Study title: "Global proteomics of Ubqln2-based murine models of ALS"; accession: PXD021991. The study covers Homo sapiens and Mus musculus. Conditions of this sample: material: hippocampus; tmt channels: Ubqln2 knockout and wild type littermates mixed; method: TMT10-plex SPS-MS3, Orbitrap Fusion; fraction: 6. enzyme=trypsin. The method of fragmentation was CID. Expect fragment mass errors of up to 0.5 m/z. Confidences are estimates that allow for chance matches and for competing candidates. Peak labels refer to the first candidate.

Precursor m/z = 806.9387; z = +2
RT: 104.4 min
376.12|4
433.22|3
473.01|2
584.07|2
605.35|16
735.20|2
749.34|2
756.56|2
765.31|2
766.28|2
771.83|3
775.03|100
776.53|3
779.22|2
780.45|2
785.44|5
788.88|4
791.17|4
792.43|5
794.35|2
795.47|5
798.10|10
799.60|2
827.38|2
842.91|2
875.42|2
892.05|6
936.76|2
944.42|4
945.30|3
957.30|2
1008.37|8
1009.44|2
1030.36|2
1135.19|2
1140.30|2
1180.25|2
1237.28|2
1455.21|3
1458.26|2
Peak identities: 376.12 y1 +K[TMT6plex] | 433.22 y2 +G | 1008.37 y7 | 605.35 b3 +[TMT6plex]-FID | 791.17 b5 +GE | 1180.25 b8 +M[Oxidation]LE | 798.10 precursor-H2O++ | 1009.44 y7 13C
Possible peptides:
* [TMT6plex]-FIDGEM[Oxidation]LEGK[TMT6plex] (prob. 55%)
* [TMT6plex]-FIDGEM[Oxidation]IEGK[TMT6plex] (prob. 30%)
I/L variants: identical fragment masses.